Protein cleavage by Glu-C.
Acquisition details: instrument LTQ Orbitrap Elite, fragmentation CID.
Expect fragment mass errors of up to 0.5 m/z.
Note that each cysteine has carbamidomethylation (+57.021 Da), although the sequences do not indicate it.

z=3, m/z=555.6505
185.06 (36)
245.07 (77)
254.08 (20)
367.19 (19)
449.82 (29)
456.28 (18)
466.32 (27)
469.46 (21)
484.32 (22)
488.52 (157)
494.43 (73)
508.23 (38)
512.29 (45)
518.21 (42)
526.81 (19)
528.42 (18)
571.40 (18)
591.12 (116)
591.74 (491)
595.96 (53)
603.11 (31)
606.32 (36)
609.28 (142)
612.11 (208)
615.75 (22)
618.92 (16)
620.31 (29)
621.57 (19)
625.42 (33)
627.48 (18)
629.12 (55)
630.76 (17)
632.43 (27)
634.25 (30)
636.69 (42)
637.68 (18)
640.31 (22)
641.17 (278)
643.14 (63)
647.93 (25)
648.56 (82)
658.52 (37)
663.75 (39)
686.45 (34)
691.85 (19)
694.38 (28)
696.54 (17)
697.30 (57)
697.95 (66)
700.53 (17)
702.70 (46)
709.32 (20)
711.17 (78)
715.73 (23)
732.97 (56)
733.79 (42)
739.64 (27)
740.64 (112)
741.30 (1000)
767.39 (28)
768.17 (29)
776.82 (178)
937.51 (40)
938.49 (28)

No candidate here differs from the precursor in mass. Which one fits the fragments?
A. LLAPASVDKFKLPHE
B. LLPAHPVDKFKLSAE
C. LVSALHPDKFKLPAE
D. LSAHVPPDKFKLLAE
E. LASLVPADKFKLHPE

E. Number of matched b and y ions: 4 for A, 5 for B, 6 for C, 6 for D and 11 for E.

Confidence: 0.99
Annotated peaks: 185.06 [b2] | 245.07 [y2] | 449.82 [y7++] | 466.32 [b5-H2O] | 484.32 [b5] | 488.52 [y13-H2O+++] | 591.74 [y10++] | 641.17 [y11++] | 741.30 [y13++] | 767.39 [b8] | 776.82 [y14++]